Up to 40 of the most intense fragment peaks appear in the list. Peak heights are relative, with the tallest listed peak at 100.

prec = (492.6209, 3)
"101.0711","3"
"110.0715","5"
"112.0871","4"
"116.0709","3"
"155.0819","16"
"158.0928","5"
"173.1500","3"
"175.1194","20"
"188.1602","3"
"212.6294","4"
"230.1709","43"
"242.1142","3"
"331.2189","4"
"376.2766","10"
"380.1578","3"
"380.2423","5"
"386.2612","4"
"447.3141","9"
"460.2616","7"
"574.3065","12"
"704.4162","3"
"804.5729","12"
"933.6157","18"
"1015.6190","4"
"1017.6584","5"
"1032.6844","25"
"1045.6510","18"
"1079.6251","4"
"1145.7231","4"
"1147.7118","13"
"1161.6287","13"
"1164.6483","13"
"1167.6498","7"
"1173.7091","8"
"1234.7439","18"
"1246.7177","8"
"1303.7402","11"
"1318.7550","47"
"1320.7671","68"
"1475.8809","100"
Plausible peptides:
- GPSSDVEK[TMT6plex]AK[TMT6plex] [99%]
PTMs: a TMT 6/10/11-plex tag on K8 and a TMT 6/10/11-plex tag on K10 | Calculated mass: 1474.8397 Da | Matched intensity: 29% | Bonds covered: 8 of 9 | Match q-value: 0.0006 | Protein match: Vigilin (HDLBP, Q00341) | Position in protein: 704-713 | Organism: Homo sapiens | Neutral mass: 1474.841 Da | Order not shown by the fragments: G1-P2
Peak annotations: 155.0819 b(2); 230.1709 intact tag; 242.1142 b(3); 376.2766 y(1); 447.3141 y(2); 804.5729 y(3); 933.6157 y(4); 1032.6844 y(5); 1147.7118 y(6); 1234.7439 y(7)

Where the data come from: Sample from Homo sapiens. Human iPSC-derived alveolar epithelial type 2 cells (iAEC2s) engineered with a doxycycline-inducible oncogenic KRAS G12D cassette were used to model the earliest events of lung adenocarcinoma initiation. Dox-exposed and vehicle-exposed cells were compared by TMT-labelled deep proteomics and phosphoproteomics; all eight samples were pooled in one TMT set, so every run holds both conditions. Protease for the digest: trypsin. Instrument used: Q Exactive HF-X. Where isotope peaks gave a fragment's charge, it was converted to its singly charged m/z.